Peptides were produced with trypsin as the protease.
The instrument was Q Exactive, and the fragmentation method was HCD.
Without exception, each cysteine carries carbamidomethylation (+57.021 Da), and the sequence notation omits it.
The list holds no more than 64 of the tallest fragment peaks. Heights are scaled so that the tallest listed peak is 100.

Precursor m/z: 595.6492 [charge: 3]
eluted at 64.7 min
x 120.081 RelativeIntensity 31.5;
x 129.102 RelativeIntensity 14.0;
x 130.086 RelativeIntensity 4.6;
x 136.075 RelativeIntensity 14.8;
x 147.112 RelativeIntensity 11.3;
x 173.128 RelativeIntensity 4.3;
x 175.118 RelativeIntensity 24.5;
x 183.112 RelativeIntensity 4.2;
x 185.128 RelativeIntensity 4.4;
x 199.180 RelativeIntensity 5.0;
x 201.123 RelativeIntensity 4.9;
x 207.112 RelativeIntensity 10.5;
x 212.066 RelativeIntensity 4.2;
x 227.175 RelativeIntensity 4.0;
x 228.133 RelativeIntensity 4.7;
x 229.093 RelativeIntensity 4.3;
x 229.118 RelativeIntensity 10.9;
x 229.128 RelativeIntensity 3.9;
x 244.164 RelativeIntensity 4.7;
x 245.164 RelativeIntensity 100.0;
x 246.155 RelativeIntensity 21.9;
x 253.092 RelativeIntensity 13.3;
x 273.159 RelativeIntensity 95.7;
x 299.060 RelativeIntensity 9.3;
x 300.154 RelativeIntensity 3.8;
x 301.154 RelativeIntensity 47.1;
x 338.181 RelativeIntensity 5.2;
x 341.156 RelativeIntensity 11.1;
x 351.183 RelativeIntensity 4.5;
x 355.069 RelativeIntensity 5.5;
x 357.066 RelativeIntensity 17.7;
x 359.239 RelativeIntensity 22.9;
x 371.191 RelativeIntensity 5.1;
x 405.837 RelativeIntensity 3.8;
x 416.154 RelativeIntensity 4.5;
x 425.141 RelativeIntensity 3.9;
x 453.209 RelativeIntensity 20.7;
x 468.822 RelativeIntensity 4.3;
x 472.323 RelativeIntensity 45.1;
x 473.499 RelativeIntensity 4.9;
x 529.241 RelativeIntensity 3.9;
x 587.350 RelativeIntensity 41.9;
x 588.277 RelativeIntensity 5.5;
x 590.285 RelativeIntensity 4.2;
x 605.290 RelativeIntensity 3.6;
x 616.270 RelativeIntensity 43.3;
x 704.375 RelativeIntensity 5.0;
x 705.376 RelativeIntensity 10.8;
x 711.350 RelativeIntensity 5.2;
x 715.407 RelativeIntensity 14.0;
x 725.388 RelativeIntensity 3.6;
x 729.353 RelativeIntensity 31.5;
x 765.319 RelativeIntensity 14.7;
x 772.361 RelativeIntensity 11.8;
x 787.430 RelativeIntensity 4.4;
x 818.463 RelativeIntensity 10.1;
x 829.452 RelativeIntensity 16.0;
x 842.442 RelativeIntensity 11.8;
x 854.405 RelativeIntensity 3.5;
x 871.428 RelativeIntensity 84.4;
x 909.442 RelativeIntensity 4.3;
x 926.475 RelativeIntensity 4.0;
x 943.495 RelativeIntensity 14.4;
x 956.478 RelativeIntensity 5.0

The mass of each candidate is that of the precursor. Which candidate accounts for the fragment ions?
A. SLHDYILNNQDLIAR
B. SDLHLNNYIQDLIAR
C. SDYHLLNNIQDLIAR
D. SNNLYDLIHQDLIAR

Answer: A
How many b and y ions match? 15 for A, 7 for B, 8 for C and 6 for D.

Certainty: almost certain, 99%
Peak identities: 136.075 [Y immonium]; 173.128 [a2]; 175.118 [y1]; 183.112 [b2-H2O]; 201.123 [b2]; 229.128 [y2-NH3]; 246.155 [y2]; 338.181 [b3]; 359.239 [y3]; 416.154 [int HDY]; 453.209 [b4]; 472.323 [y4]; 529.241 [int LHDY]; 587.350 [y5]; 588.277 [a5]; 616.270 [b5]; 711.350 [b6-H2O]; 715.407 [y6]; 729.353 [b6]; 829.452 [y7]; 842.442 [b7]; 943.495 [y8]; 956.478 [b8]